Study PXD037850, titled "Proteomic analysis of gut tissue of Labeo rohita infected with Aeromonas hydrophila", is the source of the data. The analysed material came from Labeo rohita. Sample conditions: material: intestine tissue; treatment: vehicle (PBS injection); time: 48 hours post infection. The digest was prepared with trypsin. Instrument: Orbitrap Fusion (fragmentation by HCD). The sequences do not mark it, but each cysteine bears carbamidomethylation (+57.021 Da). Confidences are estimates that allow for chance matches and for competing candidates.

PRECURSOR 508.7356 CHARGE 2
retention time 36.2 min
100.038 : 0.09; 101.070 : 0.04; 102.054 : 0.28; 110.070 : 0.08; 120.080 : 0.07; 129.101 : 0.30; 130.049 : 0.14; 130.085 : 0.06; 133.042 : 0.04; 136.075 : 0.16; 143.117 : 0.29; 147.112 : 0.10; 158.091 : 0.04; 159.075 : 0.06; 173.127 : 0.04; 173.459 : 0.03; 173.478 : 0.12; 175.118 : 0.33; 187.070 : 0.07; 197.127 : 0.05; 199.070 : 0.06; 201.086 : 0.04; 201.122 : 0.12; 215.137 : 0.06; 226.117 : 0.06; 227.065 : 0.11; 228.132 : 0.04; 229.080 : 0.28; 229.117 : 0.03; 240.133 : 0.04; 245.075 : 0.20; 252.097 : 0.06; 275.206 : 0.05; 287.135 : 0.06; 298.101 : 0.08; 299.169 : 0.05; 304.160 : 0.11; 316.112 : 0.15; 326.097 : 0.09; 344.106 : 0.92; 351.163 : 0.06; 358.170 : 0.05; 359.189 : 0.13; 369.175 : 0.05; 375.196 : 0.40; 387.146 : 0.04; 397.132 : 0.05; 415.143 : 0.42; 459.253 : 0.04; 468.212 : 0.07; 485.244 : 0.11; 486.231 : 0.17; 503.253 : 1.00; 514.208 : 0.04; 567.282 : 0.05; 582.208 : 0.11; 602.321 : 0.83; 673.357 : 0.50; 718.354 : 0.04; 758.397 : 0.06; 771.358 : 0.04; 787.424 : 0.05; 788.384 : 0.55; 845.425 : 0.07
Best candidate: [Acetyl]-GEDAVQAER - confident, 99%
Mods: acetylation on the N-terminus; Theoretical neutral mass: 1015.4571 Da; Bond coverage: 8 of 8; Taxon: Labeo rohita; Order not fixed by the main ion series: none
Peaks accounted for:
ion	m/z
b1	100.04
imm(Q)	101.07
imm(E)	102.05
y1-NH3	158.09
internal-DA-CO	159.08
y1	175.12
internal-DA	187.07
a2	201.09
internal-ED-H2O	227.07
internal-VQ	228.13
b2	229.08
internal-ED	245.08
y2-NH3	287.14
internal-AVQ	299.17
y2	304.16
a3	316.11
b3-H2O	326.10
b3	344.11
y3-NH3	358.17
y3	375.20
a4	387.15
b4-H2O	397.13
b4	415.14
y4-H2O	485.24
y4-NH3	486.23
y4	503.25
b5	514.21
y5	602.32
y6	673.36
y7-NH3	771.36
y7	788.38